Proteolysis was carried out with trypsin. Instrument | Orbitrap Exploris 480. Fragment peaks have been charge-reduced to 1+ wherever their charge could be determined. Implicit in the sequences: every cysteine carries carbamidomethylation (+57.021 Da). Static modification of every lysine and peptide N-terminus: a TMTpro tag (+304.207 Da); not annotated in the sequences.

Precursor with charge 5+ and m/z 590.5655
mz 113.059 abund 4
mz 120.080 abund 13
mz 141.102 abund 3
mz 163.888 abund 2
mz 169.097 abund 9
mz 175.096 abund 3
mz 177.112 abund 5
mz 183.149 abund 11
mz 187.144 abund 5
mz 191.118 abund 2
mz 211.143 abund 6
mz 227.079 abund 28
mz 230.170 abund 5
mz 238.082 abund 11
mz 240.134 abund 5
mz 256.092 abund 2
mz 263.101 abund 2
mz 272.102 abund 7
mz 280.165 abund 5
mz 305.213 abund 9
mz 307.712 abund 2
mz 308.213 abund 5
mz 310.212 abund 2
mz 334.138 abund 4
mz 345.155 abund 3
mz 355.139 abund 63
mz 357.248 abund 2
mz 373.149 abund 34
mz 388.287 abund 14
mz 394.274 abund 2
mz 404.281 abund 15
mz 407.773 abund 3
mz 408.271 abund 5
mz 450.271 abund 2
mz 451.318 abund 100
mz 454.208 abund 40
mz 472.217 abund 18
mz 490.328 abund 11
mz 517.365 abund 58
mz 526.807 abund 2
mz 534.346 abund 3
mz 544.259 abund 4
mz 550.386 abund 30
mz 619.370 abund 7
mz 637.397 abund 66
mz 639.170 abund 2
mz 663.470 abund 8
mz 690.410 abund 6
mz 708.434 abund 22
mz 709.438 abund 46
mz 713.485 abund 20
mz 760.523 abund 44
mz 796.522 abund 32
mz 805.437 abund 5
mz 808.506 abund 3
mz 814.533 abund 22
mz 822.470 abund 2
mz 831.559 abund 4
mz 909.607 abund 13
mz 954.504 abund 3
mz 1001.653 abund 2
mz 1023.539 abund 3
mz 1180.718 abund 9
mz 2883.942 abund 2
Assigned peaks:
120.080 → imm F
141.102 → int PA-CO
169.097 → int PA
183.149 → int LP-CO
211.143 → int LP
240.134 → int PAA
263.101 → int FD
305.213 → intact tag
310.212 → int LPV
334.138 → int AFD
404.281 → b1
407.773 → y5-NH3 2+
450.271 → int PAAPL
451.318 → y1
490.328 → int GK
517.365 → b2
550.386 → y2
619.370 → int EGK
663.470 → y3
690.410 → int AEGK
713.485 → b4
760.523 → y4
796.522 → b5-H2O
814.533 → b5
831.559 → y5
909.607 → b6-H2O
Putative peptide: VLPVTIAFDAEGKPAAPLVK
Confidence: strong, 90%
Formula: C120[13C]21H233N25[15N]6O35 | Calculated mass: 2947.7932 Da | Share of listed intensity explained: 50% | Backbone bonds with an ion: 9 of 19 | Precursor neutral mass: 2947.791 Da | Stretches of unproven order: P3-V4, I6-A15